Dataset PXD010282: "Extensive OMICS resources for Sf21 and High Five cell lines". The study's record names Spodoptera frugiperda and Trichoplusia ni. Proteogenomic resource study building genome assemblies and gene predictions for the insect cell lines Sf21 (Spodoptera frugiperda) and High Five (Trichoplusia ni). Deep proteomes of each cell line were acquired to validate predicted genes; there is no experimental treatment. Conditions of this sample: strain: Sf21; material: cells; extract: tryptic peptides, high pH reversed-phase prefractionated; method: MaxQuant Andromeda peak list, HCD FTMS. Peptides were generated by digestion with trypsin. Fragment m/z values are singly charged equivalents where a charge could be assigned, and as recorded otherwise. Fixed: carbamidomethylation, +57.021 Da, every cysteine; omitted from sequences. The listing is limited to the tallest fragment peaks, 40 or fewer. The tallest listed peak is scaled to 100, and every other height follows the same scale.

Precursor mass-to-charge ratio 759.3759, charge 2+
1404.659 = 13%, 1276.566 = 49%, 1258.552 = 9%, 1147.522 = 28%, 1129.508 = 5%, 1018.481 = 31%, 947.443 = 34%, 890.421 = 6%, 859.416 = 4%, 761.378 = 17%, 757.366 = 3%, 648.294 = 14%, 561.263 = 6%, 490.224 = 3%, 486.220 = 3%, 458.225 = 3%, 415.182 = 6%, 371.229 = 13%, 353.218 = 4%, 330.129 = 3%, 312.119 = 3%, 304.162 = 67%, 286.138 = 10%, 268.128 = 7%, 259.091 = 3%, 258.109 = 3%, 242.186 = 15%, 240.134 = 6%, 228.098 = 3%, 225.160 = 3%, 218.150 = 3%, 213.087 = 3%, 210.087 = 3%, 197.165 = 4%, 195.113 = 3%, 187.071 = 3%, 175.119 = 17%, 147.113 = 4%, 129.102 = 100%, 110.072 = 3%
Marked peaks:
ion	m/z
y1	175.119
y2	304.162
y4	490.224
y5	561.263
y6	648.294
y7	761.378
y8	890.421
y9	947.443
y10	1018.481
y11	1147.522
y12	1276.566
y13	1404.659
b2	242.186
b3	371.229
b7	757.366
y11-H2O	1129.508
y12-H2O	1258.552
b2-NH3	225.160
b3-H2O	353.218
internal-GE	187.071
internal-EAG	258.109
internal-EE	259.091
internal-EEA-H2O	312.119
internal-EEA	330.129
internal-KEEA	458.225
Best hit: LKEEAGELSAADER, near certain
Calculated monoisotopic mass: 1516.7369 Da
Precursor error: +0.2 ppm
Backbone bonds with an ion: 12 of 13
Observed mass: 1516.737 Da
Order taken from the database: A11-D12